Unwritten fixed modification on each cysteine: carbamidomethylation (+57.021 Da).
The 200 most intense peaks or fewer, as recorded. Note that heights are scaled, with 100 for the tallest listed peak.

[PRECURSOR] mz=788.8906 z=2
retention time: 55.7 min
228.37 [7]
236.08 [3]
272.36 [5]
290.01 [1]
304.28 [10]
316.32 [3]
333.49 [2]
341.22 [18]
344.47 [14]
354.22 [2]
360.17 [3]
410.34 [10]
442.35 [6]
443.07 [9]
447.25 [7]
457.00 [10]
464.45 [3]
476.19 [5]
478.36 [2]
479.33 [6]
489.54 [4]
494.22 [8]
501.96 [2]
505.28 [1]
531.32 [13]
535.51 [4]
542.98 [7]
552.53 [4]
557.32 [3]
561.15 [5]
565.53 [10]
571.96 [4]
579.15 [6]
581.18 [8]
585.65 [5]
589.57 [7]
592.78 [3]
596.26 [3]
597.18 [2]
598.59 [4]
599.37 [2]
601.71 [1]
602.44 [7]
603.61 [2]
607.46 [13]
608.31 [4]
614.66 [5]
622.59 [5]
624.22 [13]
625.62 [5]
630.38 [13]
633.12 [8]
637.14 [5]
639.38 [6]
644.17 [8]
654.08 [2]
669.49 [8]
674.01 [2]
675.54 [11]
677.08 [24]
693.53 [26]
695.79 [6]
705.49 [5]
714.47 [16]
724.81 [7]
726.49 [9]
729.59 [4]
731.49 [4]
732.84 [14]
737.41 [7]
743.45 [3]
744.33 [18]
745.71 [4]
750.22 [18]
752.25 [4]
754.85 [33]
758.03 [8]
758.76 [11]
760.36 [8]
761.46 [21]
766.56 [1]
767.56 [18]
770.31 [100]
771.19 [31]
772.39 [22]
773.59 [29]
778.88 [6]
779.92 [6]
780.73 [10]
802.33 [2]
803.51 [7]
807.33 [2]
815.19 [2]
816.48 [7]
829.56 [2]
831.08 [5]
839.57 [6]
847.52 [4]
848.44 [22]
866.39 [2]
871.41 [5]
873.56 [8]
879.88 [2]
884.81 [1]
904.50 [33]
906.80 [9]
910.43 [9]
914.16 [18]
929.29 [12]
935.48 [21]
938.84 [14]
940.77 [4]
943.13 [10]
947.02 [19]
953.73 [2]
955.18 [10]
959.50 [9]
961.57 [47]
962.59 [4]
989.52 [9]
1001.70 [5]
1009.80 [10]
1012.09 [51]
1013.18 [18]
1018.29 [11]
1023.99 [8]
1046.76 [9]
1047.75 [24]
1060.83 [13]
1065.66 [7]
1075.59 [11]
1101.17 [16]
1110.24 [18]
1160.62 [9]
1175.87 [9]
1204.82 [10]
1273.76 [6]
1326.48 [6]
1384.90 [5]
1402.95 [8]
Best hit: GEWEGFAAVVNLER
Assignment confidence: probable, 90%
Modified residues: none; Formula: C71H105N19O22; Bond coverage: 8 of 13; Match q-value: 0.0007; Neutral mass: 1575.767 Da; Residues the ladder does not order: G1-W3, G5-F6, E13-R14
Annotated peaks: 304.28 y2, 531.32 y4, 630.38 y5, 729.59 y6, 848.44 b8, 871.41 y8, 929.29 b9-H2O, 1075.59 y10, 1160.62 b11, 1204.82 y11, 1273.76 b12

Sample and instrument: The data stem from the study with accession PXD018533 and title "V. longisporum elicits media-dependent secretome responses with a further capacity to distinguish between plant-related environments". The origin of the sample is Verticillium longisporum. Sample conditions: strain: Vl43; material: culture supernatant (exoproteome); medium: simulated xylem medium; time: 4 days in test medium after 4 days pre-culture. Peptides were produced with trypsin as the protease. For these measurements the instrument was LTQ Orbitrap Velos and fragmentation was done by CID. Low-resolution MS/MS; allow 0.5 m/z on fragment masses.